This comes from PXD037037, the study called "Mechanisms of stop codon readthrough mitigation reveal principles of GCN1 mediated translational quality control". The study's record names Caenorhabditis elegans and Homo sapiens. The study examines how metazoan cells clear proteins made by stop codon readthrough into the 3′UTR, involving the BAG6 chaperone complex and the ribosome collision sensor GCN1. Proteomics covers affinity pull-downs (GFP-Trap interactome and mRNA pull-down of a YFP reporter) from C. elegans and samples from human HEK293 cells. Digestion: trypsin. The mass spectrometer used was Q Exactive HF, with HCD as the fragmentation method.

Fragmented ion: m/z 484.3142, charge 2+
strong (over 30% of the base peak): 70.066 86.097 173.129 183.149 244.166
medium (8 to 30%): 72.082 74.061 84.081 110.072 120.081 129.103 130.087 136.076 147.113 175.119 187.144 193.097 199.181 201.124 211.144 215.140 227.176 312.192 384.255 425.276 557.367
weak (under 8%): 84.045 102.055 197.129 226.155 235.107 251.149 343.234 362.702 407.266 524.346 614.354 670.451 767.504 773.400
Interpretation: SIPITIVPK (almost certain)
Error: +2.6 ppm
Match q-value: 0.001
Protein: SHSP domain-containing protein (hsp-17, Q20660)
Measured neutral mass: 966.614 Da
Order taken from the database: S1-I2, T5-I6
Matched peaks: 70.07 is imm(P) | 72.08 is imm(V) | 74.06 is imm(T) | 84.08 is imm(K-NH3) | 86.10 is imm(L/I) | 129.10 is y1-H2O | 130.09 is y1-NH3 | 147.11 is y1 | 173.13 is a2 | 183.15 is int. IP-CO | 187.14 is int. IT-CO | 197.13 is int. VP | 201.12 is b2 | 211.14 is int. IP | 215.14 is int. IT | 226.16 is y2-H2O | 244.17 is y2 | 312.19 is int. PIT | 343.23 is y3 | 384.26 is y7 2+ | 425.28 is int. IPIT | 524.35 is int. PITIV | 557.37 is y5 | 670.45 is y6 | 767.50 is y7